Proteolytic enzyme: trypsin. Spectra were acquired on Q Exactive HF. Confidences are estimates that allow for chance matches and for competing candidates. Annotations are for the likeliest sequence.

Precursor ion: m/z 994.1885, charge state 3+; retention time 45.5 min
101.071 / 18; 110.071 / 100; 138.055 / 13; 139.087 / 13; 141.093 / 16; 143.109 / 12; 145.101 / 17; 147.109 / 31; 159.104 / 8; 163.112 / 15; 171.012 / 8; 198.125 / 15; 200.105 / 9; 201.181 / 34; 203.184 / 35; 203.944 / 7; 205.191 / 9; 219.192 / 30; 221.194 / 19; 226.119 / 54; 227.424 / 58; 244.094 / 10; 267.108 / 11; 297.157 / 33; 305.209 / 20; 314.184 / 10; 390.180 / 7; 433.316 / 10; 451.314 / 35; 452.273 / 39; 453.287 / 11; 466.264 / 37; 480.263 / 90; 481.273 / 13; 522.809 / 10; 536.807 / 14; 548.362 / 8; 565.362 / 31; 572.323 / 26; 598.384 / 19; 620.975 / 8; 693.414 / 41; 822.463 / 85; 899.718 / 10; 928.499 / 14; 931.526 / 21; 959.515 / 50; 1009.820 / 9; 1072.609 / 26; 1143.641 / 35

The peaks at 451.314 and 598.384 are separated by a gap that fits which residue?
That is a gap of 147.070, so it matches phenylalanine (F) (residue mass 147.068).

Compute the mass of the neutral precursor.
The value is 2979.544 Da, the product of (m/z − 1.00728) and 3.

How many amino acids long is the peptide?
Peptide length = 20 residues.

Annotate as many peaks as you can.
451.314 (y1) | 598.384 (y2) | 928.499 (y5) | 452.273 (b1) | 565.362 (b2) | 693.414 (b3) | 822.463 (b4) | 959.515 (b5) | 480.263 (b5^2) | 1072.609 (b6) | 536.807 (b6^2) | 1143.641 (b7) | 572.323 (b7^2) | 931.526 (a5) | 226.119 (int. PQ) | 267.108 (int. EH) | 297.157 (int. APQ) | 101.071 (immonium Q) | 110.071 (immonium H) | 305.209 (tag ion)

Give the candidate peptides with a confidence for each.
(itraq8)-FLQEHLAPQAQEIDQSNEFK(itraq8), probability 0.99

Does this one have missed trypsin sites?
None were missed.

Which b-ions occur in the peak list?
b1, b2, b3, b4, b5, b6 and b7.